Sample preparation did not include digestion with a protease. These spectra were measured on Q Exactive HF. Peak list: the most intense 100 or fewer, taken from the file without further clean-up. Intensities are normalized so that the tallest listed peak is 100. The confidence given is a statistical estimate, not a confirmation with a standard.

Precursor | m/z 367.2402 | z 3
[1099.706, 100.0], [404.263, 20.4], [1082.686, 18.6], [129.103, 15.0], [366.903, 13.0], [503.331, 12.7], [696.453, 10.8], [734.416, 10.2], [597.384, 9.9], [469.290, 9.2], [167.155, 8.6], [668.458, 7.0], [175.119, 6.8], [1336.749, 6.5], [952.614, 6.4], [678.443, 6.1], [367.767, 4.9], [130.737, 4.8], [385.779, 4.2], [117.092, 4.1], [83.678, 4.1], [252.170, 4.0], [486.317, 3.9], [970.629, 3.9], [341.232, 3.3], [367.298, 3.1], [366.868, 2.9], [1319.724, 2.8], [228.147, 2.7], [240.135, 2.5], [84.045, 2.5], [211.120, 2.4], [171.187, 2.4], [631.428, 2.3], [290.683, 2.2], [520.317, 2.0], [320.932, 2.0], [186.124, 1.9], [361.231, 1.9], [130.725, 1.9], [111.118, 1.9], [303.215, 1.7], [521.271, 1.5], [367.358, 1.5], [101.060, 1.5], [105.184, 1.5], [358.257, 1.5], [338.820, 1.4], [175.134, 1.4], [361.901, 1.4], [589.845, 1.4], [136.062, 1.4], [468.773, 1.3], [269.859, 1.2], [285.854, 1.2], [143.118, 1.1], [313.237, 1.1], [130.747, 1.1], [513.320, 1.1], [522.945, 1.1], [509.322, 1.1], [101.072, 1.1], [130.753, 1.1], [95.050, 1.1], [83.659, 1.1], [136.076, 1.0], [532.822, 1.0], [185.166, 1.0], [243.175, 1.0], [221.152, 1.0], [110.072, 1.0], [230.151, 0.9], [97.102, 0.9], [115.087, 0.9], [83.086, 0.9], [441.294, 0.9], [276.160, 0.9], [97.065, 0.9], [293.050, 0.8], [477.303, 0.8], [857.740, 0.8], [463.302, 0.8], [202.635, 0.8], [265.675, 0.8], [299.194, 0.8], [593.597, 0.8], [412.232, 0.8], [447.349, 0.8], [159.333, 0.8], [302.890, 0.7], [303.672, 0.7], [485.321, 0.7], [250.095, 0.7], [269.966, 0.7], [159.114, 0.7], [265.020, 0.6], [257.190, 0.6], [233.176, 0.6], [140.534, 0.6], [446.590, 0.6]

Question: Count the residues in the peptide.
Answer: 9 residues.

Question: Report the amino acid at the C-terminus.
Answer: That is arginine (R).

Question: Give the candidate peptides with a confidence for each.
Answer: ARIQKVTKR, almost certain

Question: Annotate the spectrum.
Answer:
mz,ion
175.119,y1
303.215,y2
404.263,y3
202.635,y3(2+)
503.331,y4
252.170,y4(2+)
631.428,y5
228.147,b2
341.232,b3
469.290,b4
597.384,b5
299.194,b5(2+)
696.453,b6
463.302,b8(2+)
485.321,y4-H2O
211.120,b2-NH3
290.683,b5-NH3(2+)
678.443,b6-H2O
313.237,a3
441.294,a4
668.458,a6
1099.706,p
84.045,imm(Q-NH3)
101.072,imm(Q)

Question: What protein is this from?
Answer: ADP-ribosylation factor-binding protein GGA3 (GGA3, Q9NZ52), residues 206 to 214.